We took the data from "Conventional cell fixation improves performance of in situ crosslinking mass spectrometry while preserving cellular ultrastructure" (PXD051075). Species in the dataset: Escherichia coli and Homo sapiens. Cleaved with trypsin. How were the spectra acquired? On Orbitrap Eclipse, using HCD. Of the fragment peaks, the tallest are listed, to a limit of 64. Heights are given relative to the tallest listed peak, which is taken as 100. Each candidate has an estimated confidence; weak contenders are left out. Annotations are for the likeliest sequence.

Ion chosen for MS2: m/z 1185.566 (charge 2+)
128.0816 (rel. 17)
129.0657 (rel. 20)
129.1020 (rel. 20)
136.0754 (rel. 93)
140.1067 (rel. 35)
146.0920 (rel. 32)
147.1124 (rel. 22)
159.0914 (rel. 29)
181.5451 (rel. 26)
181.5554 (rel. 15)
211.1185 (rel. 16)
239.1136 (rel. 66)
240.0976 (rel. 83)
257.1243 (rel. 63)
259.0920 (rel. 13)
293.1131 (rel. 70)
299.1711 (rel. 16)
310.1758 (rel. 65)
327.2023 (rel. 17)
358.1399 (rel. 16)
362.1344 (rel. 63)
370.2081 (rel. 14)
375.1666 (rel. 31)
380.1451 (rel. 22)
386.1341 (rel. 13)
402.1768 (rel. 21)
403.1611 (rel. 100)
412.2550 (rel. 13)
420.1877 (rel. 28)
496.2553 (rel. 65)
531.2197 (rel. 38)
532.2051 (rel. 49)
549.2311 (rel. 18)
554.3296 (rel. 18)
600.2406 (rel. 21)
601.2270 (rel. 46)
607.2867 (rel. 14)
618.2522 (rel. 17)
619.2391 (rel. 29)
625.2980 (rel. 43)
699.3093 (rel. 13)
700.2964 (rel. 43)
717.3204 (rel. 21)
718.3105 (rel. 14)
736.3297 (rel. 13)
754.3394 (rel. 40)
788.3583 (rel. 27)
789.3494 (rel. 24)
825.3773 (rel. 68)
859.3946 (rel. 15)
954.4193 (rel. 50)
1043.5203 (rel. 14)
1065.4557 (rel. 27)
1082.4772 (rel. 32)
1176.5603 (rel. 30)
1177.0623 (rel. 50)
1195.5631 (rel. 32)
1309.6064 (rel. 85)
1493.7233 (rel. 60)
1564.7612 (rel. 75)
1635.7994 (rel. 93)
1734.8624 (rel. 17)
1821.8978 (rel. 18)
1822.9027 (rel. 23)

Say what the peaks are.
129.10 is y1-H2O | 136.08 is imm Y | 147.11 is y1 | 159.09 is imm W | 239.11 is b2-H2O | 240.10 is b2-NH3 | 257.12 is b2 | 259.09 is int EE | 293.11 is int YE | 299.17 is int K[Propionyl]N | 310.18 is y2 | 327.20 is int AAK[Propionyl] | 362.13 is int YES-H2O | 370.21 is int AK[Propionyl]N | 380.15 is int YES | 402.18 is b3-H2O | 403.16 is b3-NH3 | 412.26 is int K[Propionyl]NL | 420.19 is b3 | 496.26 is y3 | 531.22 is b4-H2O | 532.21 is b4-NH3 | 549.23 is b4 | 607.29 is y4-H2O | 618.25 is b5-H2O | 619.24 is b5-NH3 | 625.30 is y4 | 717.32 is b6-H2O | 718.31 is b6-NH3 | 736.33 is y5-H2O | 754.34 is y5 | 788.36 is b7-H2O | 825.38 is y6 | 859.39 is b8-H2O | 954.42 is y7 | 1043.52 is b9-H2O | 1065.46 is y8-NH3 | 1082.48 is y8 | 1176.56 is precursor-H2O 2+ | 1177.06 is precursor-NH3 2+ | 1195.56 is y9 | 1309.61 is y10 | 1493.72 is y11 | 1564.76 is y12 | 1635.80 is y13 | 1734.86 is y14 | 1821.90 is y15 | 1822.90 is y15 isotope

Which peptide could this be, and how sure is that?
{"QQYESVAAK[Propionyl]NLQEAEEWYK": "90%"}

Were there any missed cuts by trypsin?
None.

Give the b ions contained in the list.
b2, b3 and b4.